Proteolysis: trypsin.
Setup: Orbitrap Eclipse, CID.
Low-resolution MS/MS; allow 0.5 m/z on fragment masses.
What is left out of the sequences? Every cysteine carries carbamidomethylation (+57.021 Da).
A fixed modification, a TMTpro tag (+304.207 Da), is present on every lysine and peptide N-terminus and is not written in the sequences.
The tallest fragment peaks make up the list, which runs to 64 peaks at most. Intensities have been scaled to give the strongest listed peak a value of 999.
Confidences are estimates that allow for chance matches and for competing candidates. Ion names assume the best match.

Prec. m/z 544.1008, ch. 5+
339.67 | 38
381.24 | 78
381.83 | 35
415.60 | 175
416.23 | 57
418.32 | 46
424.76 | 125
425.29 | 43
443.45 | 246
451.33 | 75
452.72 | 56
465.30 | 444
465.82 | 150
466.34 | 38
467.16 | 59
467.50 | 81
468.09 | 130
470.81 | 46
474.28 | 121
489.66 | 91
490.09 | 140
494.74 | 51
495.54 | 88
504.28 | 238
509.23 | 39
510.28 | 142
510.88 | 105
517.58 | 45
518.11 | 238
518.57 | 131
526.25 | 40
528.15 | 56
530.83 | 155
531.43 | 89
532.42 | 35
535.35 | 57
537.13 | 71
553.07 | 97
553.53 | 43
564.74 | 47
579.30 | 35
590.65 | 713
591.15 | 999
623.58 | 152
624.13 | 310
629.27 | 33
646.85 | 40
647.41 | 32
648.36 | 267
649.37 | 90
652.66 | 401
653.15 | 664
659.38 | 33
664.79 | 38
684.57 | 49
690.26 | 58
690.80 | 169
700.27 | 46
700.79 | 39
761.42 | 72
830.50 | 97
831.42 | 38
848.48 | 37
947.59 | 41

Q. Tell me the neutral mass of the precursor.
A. Result 2715.468 Da; calc: (m/z − 1.00728) × 5.

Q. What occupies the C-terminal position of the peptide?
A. R = arginine.

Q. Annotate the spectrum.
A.
b1: 418.32
y12+++: 467.50
y14+++: 553.07
y15+++: 590.65
y16+++: 624.13
b3: 648.36
b3 iso1: 649.37
y17+++: 653.15
b4: 761.42
b5-H2O: 830.50
b5-H2O iso1: 831.42
b5: 848.48
b6: 947.59

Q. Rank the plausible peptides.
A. ITELSVLQEAAESHPELRPHR
Estimated confidence: 99%

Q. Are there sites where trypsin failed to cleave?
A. Missed sites: 0.